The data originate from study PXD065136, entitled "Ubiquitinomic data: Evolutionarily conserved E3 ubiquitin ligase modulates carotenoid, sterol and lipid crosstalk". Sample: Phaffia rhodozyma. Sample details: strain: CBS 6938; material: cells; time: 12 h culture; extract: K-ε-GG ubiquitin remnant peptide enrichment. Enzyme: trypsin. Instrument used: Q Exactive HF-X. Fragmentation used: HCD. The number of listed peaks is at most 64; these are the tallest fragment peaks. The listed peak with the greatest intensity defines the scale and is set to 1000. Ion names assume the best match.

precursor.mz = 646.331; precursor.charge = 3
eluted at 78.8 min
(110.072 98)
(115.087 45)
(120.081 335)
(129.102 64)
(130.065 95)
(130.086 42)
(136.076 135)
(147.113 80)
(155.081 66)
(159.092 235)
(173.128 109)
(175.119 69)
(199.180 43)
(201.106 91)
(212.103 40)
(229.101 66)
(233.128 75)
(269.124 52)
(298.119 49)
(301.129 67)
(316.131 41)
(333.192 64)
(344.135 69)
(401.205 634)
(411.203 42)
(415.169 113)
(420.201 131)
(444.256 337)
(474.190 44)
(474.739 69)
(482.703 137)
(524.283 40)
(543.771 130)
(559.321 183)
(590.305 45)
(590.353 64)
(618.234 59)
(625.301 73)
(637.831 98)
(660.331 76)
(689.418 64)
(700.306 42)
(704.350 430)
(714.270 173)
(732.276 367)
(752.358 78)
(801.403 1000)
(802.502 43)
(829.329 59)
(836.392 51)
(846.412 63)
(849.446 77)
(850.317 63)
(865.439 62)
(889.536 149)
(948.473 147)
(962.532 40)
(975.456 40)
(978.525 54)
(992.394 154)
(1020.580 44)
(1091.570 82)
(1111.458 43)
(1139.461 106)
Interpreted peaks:
mz,ion
110.072,immonium H
159.092,immonium W
173.128,a2
175.119,y1
444.256,y4
524.283,b5
660.331,y6
846.412,y7
849.446,b8
962.532,b9
975.456,y8
1091.570,b10
Call: SLVSHPEVIEWTDPTAR
Confidence: 0.90
Mods: none
Theoretical neutral mass: 1935.9690 Da
Intensity explained: 16%
Cleavages seen: 7 of 16
Organism: Phaffia rhodozyma
Order taken from the database: S1-H5, P6-V8, T12-D13, P14-A16
Likely interfering peptide: EGMHYNPYFPGGGIGMGR (3+, m/z 647.29): y4 420.201, y6 590.305, b5 618.234, y8 704.350, b6 732.276, y9 801.403, b7 829.329, y10 948.473, b8 992.394, b9 1139.461